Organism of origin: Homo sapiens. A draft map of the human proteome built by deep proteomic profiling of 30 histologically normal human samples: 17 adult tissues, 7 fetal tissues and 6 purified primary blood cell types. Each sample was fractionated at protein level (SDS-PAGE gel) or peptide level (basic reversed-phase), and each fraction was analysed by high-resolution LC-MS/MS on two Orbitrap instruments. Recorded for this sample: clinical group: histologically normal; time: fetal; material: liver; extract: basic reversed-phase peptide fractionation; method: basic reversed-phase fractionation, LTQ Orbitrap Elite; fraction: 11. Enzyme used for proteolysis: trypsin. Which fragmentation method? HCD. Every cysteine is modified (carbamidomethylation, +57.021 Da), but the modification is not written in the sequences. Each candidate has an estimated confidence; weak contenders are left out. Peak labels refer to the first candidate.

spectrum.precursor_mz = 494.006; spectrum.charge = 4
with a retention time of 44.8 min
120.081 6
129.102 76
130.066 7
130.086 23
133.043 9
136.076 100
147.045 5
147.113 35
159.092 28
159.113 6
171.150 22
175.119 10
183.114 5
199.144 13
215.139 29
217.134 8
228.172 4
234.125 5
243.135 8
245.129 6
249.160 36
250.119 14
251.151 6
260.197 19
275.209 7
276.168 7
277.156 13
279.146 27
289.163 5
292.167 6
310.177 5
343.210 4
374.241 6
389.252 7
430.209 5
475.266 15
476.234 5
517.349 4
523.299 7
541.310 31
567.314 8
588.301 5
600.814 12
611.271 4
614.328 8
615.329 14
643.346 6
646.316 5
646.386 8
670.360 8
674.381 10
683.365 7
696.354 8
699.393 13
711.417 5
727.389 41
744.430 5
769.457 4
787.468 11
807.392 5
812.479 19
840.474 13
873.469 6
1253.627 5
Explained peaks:
- 120.081: Imm-F
- 129.102: y1-H2O
- 130.086: y1-NH3
- 136.076: Imm-Y
- 147.113: y1
- 249.160: a2
- 275.209: y2
- 277.156: b2
- 430.209: int. PFAN
- 567.314: y4
- 696.354: y5
- 807.392: y6-NH3
- 1253.627: y10
Peptide candidates:
1. YLESVKPFANQEEYKK - 90%
Chemical formula: C91H137N21O28
Source protein: Peroxisomal carnitine O-octanoyltransferase (CROT, Q9UKG9)
Protein's organism: Homo sapiens
Neutral mass: 1971.995 Da